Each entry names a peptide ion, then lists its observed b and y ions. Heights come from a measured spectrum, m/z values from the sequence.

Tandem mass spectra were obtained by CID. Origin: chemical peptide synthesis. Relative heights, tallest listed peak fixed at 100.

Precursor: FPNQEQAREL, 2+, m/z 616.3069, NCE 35
245.128	5	b2
359.171	3	b3
417.246	18	y3
437.225	1	y7++
486.238	15	b8++
487.230	9	b4
488.283	23	y4
494.246	8	y8++
542.773	100	y9++
550.760	30	b9++
744.331	4	b6
745.384	31	y6
815.368	3	b7
873.442	17	y7
971.469	5	b8
987.485	29	y8
1084.538	3	y9

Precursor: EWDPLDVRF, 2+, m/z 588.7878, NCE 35
166.086	2	y1
268.645	2	y4++
316.129	7	b2
322.187	70	y2
325.187	2	y5++
373.713	100	y6++
421.256	99	y3
431.156	43	b3
506.248	18	b8++
524.267	4	y8++
528.209	1	b4
536.283	71	y4
641.293	2	b5
649.367	10	y5
746.420	84	y6
756.320	7	b6
855.388	5	b7
861.446	32	y7
1011.489	5	b8

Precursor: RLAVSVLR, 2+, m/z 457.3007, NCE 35
175.119	55	y1
270.192	2	b2
288.203	3	y2
341.230	3	b3
370.245	2	b7++
387.271	3	y3
440.298	14	b4
474.303	9	y4
527.330	12	b5
573.372	10	y5
626.398	70	b6
644.409	41	y6
739.482	100	b7
757.493	58	y7

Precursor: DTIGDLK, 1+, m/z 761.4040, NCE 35
260.197	35	y2
330.166	4	b3
375.224	8	y3
387.187	6	b4
432.245	25	y4
502.214	35	b5
545.329	28	y5
615.298	27	b6
646.377	100	y6

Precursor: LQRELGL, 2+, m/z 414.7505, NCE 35
132.102	15	y1
189.123	48	y2
242.150	28	b2
302.207	9	y3
320.692	7	b5++
349.203	23	b6++
358.208	14	y6++
398.251	14	b3
431.250	3	y4
527.294	19	b4
587.351	100	y5
640.378	100	b5
697.399	51	b6
715.410	27	y6

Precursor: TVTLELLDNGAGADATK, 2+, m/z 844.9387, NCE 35
248.160	3	y2
302.171	2	b3
319.198	9	y3
415.255	2	b4
434.225	42	y4
505.262	13	y5
544.298	11	b5
562.283	67	y6
633.320	18	y7
637.815	1	y13++
657.382	18	b6
690.342	39	y8
694.357	4	y14++
744.881	17	y15++
770.466	24	b7
804.385	42	y9
885.493	22	b8
919.412	100	y10
999.536	17	b9
1032.496	56	y11
1056.557	16	b10
1127.594	34	b11
1145.580	34	y12
1184.616	10	b12
1255.653	39	b13
1274.622	17	y13
1370.680	18	b14
1387.706	4	y14
1441.717	11	b15
1488.754	4	y15
1542.765	14	b16

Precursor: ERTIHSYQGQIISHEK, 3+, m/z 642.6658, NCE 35
276.155	33	y2
286.151	4	b2
319.174	17	b5++
362.690	38	b6++
387.199	21	b3
413.214	12	y3
444.222	21	b7++
456.251	17	y8++
500.283	67	b4
508.251	58	b8++
520.280	12	y9++
536.762	46	b9++
600.791	42	b10++
601.812	63	y10++
613.330	100	y5
637.342	21	b5
657.333	42	b11++
713.857	50	y12++
724.374	17	b6
726.414	42	y6
757.392	12	b13++
770.399	21	y13++
820.923	12	y14++
825.921	42	b14++
854.473	25	y7
887.437	21	b7
890.442	63	b15++
898.974	58	y15++
911.495	75	y8
1015.496	8	b8
1039.553	29	y9
1072.517	8	b9
1289.648	4	y11

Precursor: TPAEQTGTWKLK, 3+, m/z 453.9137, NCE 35
147.113	2	y1
199.108	15	b2
260.197	4	y2
270.145	6	b3
287.689	4	y4++
338.213	8	y5++
366.724	8	y6++
388.292	15	y3
399.187	6	b4
417.248	10	y7++
481.277	8	y8++
527.246	12	b5
545.798	27	y9++
550.772	2	b10++
574.371	21	y4
581.317	100	y10++
607.314	10	b11++
628.294	4	b6
629.843	50	y11++
675.419	10	y5
685.315	4	b7
732.440	8	y6
833.488	4	y7

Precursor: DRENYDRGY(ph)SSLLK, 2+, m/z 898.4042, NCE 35
373.281	1	y3
401.178	3	b3
460.313	1	y4
515.221	1	b4
547.345	1	y5
625.235	2	b9++
678.284	4	b5
712.267	4	b11++
762.840	2	y12++
768.809	23	b12++
790.375	2	y6
793.311	38	b6
825.351	44	b13++
840.891	100	y13++
847.396	3	y7
949.412	2	b7
1003.497	19	y8
1118.524	2	y9
1249.463	3	b9
1395.630	2	y11
1524.673	1	y12
1536.611	3	b12
1649.696	1	b13